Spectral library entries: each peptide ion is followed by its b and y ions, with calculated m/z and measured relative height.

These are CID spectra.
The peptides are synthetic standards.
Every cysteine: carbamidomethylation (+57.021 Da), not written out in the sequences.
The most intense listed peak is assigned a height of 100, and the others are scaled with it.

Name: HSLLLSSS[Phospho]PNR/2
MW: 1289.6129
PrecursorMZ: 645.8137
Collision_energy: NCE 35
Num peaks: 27
225.098 72 b2
282.679 5 b5^2
289.162 11 y2
320.626 14 y5^2
326.195 12 b6^2
338.182 46 b3
364.142 1 y6^2
369.711 10 b7^2
386.215 99 y3
420.684 2 y7^2
451.266 100 b4
453.210 5 b8^2
477.226 10 y8^2
501.736 8 b9^2
533.768 18 y9^2
553.213 29 y4
564.350 97 b5
577.284 4 y10^2
651.382 2 b6
727.277 70 y6
738.414 2 b7
840.361 32 y7
905.413 21 b8
953.445 38 y8
1066.529 49 y9
1116.509 10 b10
1153.561 21 y10

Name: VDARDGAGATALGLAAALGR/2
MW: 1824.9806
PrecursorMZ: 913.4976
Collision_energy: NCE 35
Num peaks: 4
557.268 2 b5
797.931 2 b18^2
806.450 100 y18^2
1269.727 4 y15

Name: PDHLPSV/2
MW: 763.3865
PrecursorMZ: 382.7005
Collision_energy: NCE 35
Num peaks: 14
118.086 3 y1
205.118 7 y2
213.087 3 b2
276.661 1 y5^2
280.645 2 b5^2
302.171 36 y3
324.161 25 b6^2
350.146 100 b3
415.255 5 y4
463.230 30 b4
552.314 6 y5
560.283 6 b5
647.315 13 b6
667.341 1 y6

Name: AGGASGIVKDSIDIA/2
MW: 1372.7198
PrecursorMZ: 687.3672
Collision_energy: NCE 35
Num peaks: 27
203.139 1 y2
257.124 1 b4
318.166 2 y3
344.156 2 b5
401.178 2 b6
428.730 1 b10^2
431.250 2 y4
472.246 2 b11^2
514.262 12 b7
528.788 4 b12^2
559.309 3 y11^2
586.301 100 b13^2
613.330 13 b8
623.338 2 y13^2
633.309 26 y6
642.843 68 b14^2
651.849 8 y14^2
741.425 4 b9
761.404 9 y7
856.452 3 b10
860.472 15 y8
943.484 4 b11
973.556 2 y9
1030.578 4 y10
1056.568 14 b12
1117.610 3 y11
1171.595 24 b13